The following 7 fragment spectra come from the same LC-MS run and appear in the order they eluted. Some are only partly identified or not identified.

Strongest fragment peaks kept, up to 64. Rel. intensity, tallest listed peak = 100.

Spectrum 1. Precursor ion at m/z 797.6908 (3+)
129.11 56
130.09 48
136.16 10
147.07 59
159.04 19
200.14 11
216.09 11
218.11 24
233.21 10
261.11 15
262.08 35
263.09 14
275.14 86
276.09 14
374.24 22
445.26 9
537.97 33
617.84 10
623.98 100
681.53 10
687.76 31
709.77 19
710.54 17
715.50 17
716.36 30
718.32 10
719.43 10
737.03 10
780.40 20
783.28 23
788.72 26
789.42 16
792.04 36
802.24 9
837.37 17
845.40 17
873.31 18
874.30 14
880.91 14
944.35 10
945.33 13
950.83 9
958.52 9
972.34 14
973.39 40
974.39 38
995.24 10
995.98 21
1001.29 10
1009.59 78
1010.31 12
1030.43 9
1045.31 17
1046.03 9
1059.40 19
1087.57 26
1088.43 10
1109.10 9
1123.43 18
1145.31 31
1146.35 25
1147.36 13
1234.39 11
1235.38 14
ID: TNDQQDRDGN[Deamidated]GDRAESWAVGAK (98%)
Chemical formula: C95H147N33O40
Precursor mass error: +0.9 ppm
Matched peaks:
ion	m/z
y12 2+	623.98
y3	275.14
b18 2+	1009.59
y1	147.07
y1-H2O	129.11
b8	973.39
prec-H2O 3+	792.04
y10 2+	537.97
y21 2+ or b10	1145.31
y19 3+	687.76
b20 2+	1087.57
y2	218.11
y4	374.24
b19 2+	1059.40
y14 2+	709.77
imm. W	159.04
b21 2+	1123.43
b15 2+	837.37
y16 2+	845.40
b16 2+	880.91
a8	945.33
y2-H2O	200.14
b2	216.09
y13 2+	681.53
y7	718.32
y5	445.26
b9	1030.43

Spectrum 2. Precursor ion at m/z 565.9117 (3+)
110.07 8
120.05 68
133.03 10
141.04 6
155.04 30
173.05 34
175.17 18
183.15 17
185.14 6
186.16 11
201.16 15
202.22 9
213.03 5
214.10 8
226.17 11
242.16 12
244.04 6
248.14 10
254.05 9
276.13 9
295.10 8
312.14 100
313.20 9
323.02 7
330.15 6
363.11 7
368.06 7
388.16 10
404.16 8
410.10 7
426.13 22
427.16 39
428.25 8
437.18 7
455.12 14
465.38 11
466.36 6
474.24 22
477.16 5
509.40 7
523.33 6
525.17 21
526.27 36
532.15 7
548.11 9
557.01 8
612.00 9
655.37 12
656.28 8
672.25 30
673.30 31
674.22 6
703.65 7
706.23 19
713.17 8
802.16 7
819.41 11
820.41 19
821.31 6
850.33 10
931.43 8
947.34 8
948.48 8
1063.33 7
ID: EAANSC[Carbamidomethyl]DQFFVN[Deamidated]HR (90%)
Chemical formula: C71H102N22O25S
Precursor mass error: +1.5 ppm
Matched peaks:
ion	m/z
y2	312.14
imm. F	120.05
y3	427.16
y4	526.27
a2	173.05
y5	673.30
y6	820.41
y1	175.17
b2-H2O	183.15
b2	201.16
b5-H2O	455.12
y5-H2O	655.37
b3-H2O	254.05
y3 2+	214.10
y11 2+	713.17
imm. H	110.07
y3 isotope	428.25
y7-NH3	931.43
y2-NH3	295.10
y8 2+	532.15
y3-NH3	410.10
b4-H2O	368.06
y5 isotope	674.22
a3	244.04
y6 isotope	821.31

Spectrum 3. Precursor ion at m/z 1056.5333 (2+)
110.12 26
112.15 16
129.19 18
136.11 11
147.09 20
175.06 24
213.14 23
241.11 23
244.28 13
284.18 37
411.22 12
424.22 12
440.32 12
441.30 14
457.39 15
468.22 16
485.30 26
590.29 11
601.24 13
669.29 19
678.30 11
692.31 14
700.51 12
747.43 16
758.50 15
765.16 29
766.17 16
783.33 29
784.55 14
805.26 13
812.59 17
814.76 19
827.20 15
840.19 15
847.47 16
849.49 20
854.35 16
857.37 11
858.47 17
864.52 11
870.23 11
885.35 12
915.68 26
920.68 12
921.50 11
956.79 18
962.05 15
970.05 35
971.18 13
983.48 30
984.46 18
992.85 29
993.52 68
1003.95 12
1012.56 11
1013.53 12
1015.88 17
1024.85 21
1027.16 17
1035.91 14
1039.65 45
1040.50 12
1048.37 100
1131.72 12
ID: [Delta:H(2)C(2)]-DVVEDNRQPLHNALSNHK (65%)
Matched peaks:
ion	m/z
prec-NH3 2+	1048.37
y2	284.18
y7	783.33
y4	485.30
imm. H	110.12
a2	213.14
b2	241.11
y1	147.09
y6	669.29
y4-NH3	468.22
b7	854.35
a4	441.30

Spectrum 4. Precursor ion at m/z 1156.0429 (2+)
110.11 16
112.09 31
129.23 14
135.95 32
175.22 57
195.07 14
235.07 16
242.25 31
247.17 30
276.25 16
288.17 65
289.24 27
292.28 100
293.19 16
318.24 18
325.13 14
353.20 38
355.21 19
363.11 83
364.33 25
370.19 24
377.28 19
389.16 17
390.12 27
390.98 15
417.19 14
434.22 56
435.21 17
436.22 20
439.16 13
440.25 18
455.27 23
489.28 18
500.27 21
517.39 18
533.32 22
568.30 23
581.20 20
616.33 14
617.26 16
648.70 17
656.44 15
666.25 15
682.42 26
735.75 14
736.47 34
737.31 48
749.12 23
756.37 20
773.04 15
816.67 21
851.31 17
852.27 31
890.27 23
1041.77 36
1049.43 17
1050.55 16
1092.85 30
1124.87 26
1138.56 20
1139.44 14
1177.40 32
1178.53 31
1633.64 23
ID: YQAAVM[Oxidation]PLEDGAVVDAN[Ammonia-loss]GHAQR (65%)
Matched peaks:
ion	m/z
b2	292.28
b3	363.11
y1	175.22
b4	434.22
y7	736.47
y12	1177.40
b8 or y17 2+	890.27
y5	568.30
b5	533.32
y16 2+	816.67
y8	851.31
b4 isotope	435.21
y10	1049.43
imm. H	110.11
b4-NH3	417.19

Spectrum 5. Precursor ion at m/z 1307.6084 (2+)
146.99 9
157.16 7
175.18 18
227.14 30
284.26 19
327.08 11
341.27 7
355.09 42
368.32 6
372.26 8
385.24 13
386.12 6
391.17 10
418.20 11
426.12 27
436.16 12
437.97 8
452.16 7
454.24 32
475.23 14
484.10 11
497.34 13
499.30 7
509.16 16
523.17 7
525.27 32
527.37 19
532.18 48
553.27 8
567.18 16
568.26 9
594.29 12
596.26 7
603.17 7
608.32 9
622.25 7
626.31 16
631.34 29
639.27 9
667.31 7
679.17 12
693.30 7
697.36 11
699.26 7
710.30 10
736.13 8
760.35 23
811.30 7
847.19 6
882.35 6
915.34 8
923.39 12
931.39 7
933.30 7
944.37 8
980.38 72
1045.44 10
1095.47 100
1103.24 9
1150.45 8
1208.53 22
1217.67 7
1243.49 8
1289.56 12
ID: TAPEGAVANAYDM[Oxidation]VIN[Deamidated]GYEVGGGSVR (99%)
Chemical formula: C111H172N30O41S
Precursor mass error: +0.2 ppm
Matched peaks:
ion	m/z
y11	1095.47
y10	980.38
y6	532.18
y7	631.34
y8	760.35
y12	1208.53
b6	527.37
y1	175.18
b6-H2O	509.16
b7	626.31
y5	475.23
y9	923.39
b13-H2O	1289.56
y4	418.20
b8	697.36
b11	1045.44
b7-H2O	608.32
a6	499.30
y1-H2O	157.16
b9	811.30
b10	882.35

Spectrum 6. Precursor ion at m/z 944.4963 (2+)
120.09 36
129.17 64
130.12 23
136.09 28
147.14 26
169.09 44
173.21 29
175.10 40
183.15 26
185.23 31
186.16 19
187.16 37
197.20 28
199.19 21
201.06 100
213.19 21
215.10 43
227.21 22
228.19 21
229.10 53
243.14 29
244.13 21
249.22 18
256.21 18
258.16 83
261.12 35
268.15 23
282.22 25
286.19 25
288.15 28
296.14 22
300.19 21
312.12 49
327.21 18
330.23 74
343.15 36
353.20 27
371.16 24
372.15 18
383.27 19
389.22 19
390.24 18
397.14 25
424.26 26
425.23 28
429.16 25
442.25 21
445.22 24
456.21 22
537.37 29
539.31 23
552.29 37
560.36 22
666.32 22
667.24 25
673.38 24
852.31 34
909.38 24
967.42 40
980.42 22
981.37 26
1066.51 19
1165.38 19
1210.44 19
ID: GAEIPALAALAQN[Deamidated]DYTIR (50%) / GAEIPALAALAQ[Deamidated]NDYTIR (20%) / GAEIPALAALAQNDYTIR via the M+1 peak (5%)
Matched peaks, assuming the first:
ion	m/z
b3	258.16
b2	129.17
y1	175.10
y4	552.29
a4	343.15
imm. Y	136.09
y2	288.15
b4-H2O	353.20
y8	981.37
y5	667.24
b4	371.16
b6	539.31
y3	389.22

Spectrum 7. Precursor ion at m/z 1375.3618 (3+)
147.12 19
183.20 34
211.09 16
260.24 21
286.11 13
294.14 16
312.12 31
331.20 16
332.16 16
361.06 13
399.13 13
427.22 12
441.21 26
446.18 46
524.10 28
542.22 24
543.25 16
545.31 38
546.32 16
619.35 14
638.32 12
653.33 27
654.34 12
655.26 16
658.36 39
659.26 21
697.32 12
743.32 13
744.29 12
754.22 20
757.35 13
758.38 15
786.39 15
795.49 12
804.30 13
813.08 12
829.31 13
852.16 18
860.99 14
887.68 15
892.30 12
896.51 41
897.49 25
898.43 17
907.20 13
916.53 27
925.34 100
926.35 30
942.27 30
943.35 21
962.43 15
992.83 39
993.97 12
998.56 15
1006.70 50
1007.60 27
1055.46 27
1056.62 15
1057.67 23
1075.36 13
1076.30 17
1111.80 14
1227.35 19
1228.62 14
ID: ISEETHH[Carbamidomethyl]ALTELSTNAGYPITETLSGSGDLGQVLVDAIK (50%) / ISEETH[Carbamidomethyl]HALTELSTNAGYPITETLSGSGDLGQVLVDAIK (20%)
Matched peaks, assuming the first:
ion	m/z
b17 2+	925.34
b18 2+	1006.70
y4	446.18
b16 2+	896.51
y6	658.36
y5	545.31
b2-H2O	183.20
b3-H2O	312.12
y9	942.27
b11 2+	653.33
y10 or b19 2+	1055.46
b4-H2O	441.21
b5-H2O	542.22
y9 isotope	943.35
y6 isotope	659.26
y2	260.24
y1	147.12
y5 isotope	546.32
y3	331.20
b8	962.43
y16 2+	786.39
b20 2+	1111.80
b15 2+	860.99
b9	1075.36
y7	757.35
b6	697.32

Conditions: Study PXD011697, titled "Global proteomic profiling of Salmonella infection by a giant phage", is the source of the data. Organism: Salmonella phage SPN3US. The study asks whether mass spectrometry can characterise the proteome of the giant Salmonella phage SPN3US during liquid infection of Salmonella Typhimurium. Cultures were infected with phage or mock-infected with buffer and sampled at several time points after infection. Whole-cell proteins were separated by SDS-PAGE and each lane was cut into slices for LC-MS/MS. Sample details: material: cells; medium: M9CA medium with glucose. The protein sample was treated with trypsin for digestion. Which instrument? Orbitrap Fusion Lumos. Fragment masses are of low resolution, good to about 0.5 m/z.